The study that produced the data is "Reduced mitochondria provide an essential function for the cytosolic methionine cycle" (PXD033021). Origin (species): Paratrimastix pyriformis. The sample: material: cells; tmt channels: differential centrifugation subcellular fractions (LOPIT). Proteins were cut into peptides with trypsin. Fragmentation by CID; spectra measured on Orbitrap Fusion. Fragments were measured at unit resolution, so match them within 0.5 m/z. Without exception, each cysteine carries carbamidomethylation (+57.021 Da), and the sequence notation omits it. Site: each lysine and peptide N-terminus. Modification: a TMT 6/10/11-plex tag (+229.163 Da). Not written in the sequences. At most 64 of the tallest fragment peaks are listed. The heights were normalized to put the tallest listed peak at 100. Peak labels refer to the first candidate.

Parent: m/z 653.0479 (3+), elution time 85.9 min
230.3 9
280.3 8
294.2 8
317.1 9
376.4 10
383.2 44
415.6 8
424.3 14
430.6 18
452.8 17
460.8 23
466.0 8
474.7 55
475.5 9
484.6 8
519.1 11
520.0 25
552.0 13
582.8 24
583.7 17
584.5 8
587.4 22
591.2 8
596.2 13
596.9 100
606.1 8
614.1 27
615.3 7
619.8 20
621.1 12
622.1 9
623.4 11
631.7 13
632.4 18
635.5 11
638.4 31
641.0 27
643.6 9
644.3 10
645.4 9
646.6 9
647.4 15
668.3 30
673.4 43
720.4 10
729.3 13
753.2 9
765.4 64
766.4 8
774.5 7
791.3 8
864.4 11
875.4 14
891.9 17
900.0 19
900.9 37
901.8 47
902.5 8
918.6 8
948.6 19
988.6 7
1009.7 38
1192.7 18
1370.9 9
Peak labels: 668.3 = y_6, 765.4 = y_7 +P, 383.2 = y_7^2, 1009.7 = y_9 +PF, 587.4 = b_1 +K, 294.2 = b_1^2, 424.3 = b_3^2 +PY, 948.6 = b_4 +T, 474.7 = b_4^2, 1192.7 = b_6 +PF, 596.9 = b_6^2, 729.3 = b_9^2 +PPA, 891.9 = b_12^2 +PVE, 720.4 = b_9-H2O^2, 647.4 = prec-H2O^3, 766.4 = y_7 isotope
Top candidate: KPYTPFPPAPVER
How sure: 99%
Other candidates: nothing close
Mods: only the fixed ones | Calculated monoisotopic mass: 1956.1239 Da | Mass error: -1.0 ppm | Explained intensity: 40% | Bonds covered: 7 of 12 | Precursor neutral mass: 1956.122 Da